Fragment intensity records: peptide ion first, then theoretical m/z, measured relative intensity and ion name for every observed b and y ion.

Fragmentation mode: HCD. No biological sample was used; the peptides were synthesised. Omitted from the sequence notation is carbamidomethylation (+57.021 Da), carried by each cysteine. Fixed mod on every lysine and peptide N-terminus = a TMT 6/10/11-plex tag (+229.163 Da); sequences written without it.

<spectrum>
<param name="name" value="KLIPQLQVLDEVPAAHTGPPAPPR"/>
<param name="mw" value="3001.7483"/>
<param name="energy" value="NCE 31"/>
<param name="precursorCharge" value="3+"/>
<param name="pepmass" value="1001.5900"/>
<masses>175.119 369.224 407.302 465.251 519.857 576.399 584.815 634.367 640.429 689.963 691.389 746.505 792.436 804.018 812.926 813.596 868.540 918.074 929.495 1071.569 1095.587 1168.622 1267.691 1279.850 1511.760 1624.844</masses>
<heights>90 110 80 40 110 150 340 140 520 390 130 210 100 370 50 240 660 290 150 60 70 1000 70 70 90 90</heights>
<ion>"y1+" "y3+" "b3++" "y9++" "b5++" "b6++" "y12++" "y6+" "b7++" "b8++" "y7+" "b9++" "y8+" "b10++" "y16++" "b3+" "b11++" "b12++" "y9+" "y11+" "y21++" "y12+" "y13+" "b7+" "y15+" "y16+"</ion>
</spectrum>

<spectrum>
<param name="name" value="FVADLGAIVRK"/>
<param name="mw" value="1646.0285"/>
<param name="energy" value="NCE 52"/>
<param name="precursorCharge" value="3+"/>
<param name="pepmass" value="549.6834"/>
<masses>266.692 316.226 372.768 376.276 377.239 408.287 436.798 476.307 493.340 532.377 547.344 586.372 631.445 662.371 775.455 832.477 872.588 903.514 985.672 1016.598 1100.699 1115.666 1171.736 1270.804</masses>
<heights>20 30 20 710 840 10 20 450 130 30 230 20 20 1000 100 290 60 90 80 10 30 20 40 10</heights>
<ion>"y2++" "y3++" "y4++" "y1+" "b1+" "y5++" "y6++" "b2+" "y7++" "y2+" "b3+" "y9++" "y3+" "b4+" "b5+" "b6+" "y6+" "b7+" "y7+" "b8+" "y8+" "b9+" "y9+" "y10+"</ion>
</spectrum>

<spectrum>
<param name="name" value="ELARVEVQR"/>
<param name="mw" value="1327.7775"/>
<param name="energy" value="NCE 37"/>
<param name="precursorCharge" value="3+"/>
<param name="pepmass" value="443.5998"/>
<masses>175.119 303.178 350.221 359.213 393.733 399.755 402.246 429.251 464.277 472.297 485.793 513.811 531.289 543.334 577.840 630.357 927.546</masses>
<heights>630 120 280 460 20 100 440 70 1000 600 310 230 600 360 270 560 50</heights>
<ion>"y1+" "y2+" "b4++" "b1+" "y6++" "b5++" "y3+" "y7++" "b6++" "b2+" "y8++" "b7++" "y4+" "b3+" "b8++" "y5+" "b6+"</ion>
</spectrum>

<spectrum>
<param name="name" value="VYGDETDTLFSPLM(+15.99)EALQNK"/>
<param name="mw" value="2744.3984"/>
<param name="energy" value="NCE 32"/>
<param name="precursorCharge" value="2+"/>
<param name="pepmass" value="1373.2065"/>
<masses>329.239 376.276 490.319 492.302 549.323 618.377 664.350 731.461 793.393 802.498 894.441 931.541 1009.468 1078.576 1110.515 1223.599 1288.713 1370.668 1375.745 1457.700 1522.814 1736.945</masses>
<heights>696 478 565 348 130 609 1000 348 348 391 174 217 870 87 304 391 304 391 217 261 87 43</heights>
<ion>"b1+" "y1+" "y2+" "b2+" "b3+" "y3+" "b4+" "y4+" "b5+" "y5+" "b6+" "y6+" "b7+" "y7+" "b8+" "b9+" "y9+" "b10+" "y10+" "b11+" "y11+" "y13+"</ion>
</spectrum>

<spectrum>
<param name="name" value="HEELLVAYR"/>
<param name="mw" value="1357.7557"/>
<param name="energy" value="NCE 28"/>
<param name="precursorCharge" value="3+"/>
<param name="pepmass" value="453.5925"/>
<masses>175.119 184.118 248.639 254.648 311.190 313.161 338.182 367.229 369.703 409.219 426.245 496.272 508.288 511.298 621.372 625.314 734.456 738.398 851.482 863.499</masses>
<heights>160 30 150 50 20 810 120 280 600 690 80 150 1000 20 440 570 90 380 80 20</heights>
<ion>"y1+" "b1++" "b2++" "y4++" "y5++" "b3++" "y2+" "b1+" "b4++" "y3+" "b5++" "b2+" "y4+" "b7++" "y5+" "b3+" "y6+" "b4+" "b5+" "y7+"</ion>
</spectrum>